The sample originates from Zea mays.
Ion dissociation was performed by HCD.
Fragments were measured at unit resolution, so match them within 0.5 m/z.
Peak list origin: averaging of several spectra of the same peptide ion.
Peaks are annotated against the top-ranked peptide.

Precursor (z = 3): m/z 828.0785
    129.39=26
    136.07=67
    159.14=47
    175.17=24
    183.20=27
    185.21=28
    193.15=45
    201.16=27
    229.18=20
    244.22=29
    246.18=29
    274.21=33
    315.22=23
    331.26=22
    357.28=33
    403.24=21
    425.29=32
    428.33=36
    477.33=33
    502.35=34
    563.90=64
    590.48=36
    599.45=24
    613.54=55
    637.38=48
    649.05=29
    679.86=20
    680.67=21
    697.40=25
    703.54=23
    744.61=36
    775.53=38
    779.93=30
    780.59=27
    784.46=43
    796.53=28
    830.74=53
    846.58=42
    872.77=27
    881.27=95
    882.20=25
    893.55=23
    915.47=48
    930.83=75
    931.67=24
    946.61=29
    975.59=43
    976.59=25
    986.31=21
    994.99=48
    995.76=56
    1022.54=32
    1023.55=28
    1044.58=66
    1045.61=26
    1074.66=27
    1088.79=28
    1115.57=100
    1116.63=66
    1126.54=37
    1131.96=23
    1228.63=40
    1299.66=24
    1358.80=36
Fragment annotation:
- y4, 477.33
- y5 +L, 590.48
- y6 +L, 703.54
- y8 +NE, 946.61
- y13, 1358.80
- y13(2+), 679.86
- y14(2+) +E, 744.61
- y15(2+) +A, 779.93
- y16(2+) +T, 830.74
- y17(2+) +T, 881.27
- y18(2+) +V, 930.83
- y19(2+) +E, 994.99
- y21(2+) +SW, 1131.96
- a2, 193.15
- immonium Y, 136.07
- immonium W, 159.14
Top hit: GYSWEVTTAEGGQGLNELLSSRK
How sure: firm, 99%
Mods: none
Explained intensity: 30%
Residues the ladder does not order: G1-Y2, S3-W4, G11-L15, N16-E17, S20-K23